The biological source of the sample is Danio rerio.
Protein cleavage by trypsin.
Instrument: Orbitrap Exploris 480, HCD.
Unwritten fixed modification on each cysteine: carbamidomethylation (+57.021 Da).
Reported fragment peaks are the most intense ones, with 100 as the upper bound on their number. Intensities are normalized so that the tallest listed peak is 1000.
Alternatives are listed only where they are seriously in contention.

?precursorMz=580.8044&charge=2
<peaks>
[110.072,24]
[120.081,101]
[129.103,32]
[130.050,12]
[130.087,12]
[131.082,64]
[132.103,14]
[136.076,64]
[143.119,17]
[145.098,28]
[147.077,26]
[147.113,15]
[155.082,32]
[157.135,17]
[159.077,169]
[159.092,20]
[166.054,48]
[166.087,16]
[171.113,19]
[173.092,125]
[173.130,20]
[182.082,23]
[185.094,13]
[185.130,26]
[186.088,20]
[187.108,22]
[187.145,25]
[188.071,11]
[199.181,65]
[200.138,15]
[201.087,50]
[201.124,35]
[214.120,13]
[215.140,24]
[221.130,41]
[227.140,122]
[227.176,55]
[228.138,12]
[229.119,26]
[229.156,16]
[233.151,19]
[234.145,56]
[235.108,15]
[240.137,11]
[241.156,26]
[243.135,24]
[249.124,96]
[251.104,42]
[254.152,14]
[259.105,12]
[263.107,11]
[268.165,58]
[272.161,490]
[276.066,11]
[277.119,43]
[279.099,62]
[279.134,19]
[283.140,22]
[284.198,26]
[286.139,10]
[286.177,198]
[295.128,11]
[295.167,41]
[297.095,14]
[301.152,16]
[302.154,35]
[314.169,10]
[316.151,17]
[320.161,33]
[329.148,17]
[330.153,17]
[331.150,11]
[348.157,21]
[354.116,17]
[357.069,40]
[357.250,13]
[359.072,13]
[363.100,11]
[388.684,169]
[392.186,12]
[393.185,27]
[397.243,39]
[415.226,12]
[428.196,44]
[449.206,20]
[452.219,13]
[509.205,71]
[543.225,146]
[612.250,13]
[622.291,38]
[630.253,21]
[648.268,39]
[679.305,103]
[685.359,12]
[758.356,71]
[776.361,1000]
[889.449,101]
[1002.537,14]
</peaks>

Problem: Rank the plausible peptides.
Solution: SALLPGLCDSK
Est. probability: 0.99

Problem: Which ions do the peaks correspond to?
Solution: 129.103: y1-H2O; 130.087: y1-NH3; 131.082: a2; 143.119: internal GL-CO; 147.113: y1; 155.082: internal PG; 157.135: internal AL-CO; 159.077: b2; 171.113: internal GL; 185.130: internal AL; 199.181: internal LL-CO; 227.176: internal LL; 234.145: y2; 254.152: b3-H2O; 268.165: internal LPG; 272.161: b3; 276.066: internal CD; 331.150: y6-H2O++; 363.100: internal CDS; 388.684: y7++; 428.196: internal PGLC; 509.205: y4; 543.225: internal PGLCD; 622.291: y5; 630.253: internal PGLCDS; 679.305: y6; 758.356: y7-H2O; 776.361: y7; 889.449: y8; 1002.537: y9

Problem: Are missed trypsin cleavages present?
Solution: Zero missed sites.

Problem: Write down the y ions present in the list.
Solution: y1, y2, y4, y5, y6, y7, y8 and y9.

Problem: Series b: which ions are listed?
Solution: b2 and b3.

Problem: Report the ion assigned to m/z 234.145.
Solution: The identity of the m/z 234.145 peak is y2: the last 2 residues (SK), charge 1+.